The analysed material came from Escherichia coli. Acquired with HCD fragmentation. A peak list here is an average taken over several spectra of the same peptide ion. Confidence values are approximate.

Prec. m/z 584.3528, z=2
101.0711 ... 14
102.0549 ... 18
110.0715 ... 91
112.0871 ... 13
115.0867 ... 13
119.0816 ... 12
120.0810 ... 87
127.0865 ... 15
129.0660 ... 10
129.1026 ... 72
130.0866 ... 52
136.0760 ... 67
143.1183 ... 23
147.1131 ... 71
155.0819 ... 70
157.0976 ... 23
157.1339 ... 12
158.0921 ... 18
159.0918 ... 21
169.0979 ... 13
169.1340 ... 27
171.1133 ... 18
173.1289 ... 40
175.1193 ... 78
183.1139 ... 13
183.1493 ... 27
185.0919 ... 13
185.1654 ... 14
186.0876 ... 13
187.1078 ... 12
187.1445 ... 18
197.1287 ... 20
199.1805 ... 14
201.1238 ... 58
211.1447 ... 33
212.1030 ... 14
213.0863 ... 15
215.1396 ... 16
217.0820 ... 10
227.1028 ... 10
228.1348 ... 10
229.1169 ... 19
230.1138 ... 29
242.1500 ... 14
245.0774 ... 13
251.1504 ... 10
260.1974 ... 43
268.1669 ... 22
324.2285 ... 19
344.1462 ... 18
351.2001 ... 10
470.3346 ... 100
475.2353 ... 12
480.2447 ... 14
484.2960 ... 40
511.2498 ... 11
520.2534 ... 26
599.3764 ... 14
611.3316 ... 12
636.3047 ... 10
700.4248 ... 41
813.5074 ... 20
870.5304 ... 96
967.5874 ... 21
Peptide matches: {"ISPGLTEPLLK": "99%"}
Elemental formula: C54H94N12O16
Matched intensity: 41%
Protein match: KHG/KDPG aldolase (eda, P0A955)
Location: 92-102
Species: Escherichia coli
Residues the ladder does not order: I1-S2, P8-L9
Peak assignments:
470.3346 y4
870.5304 y8
129.1026 y1-H2O
147.1131 y1
201.1238 b2
130.0866 y1-NH3
260.1974 y2
700.4248 y6
484.2960 y9^2
173.1289 a2
268.1669 internal PGL
967.5874 y9
813.5074 y7
324.2285 internal PLL
102.0549 immonium E
599.3764 y5
183.1139 b2-H2O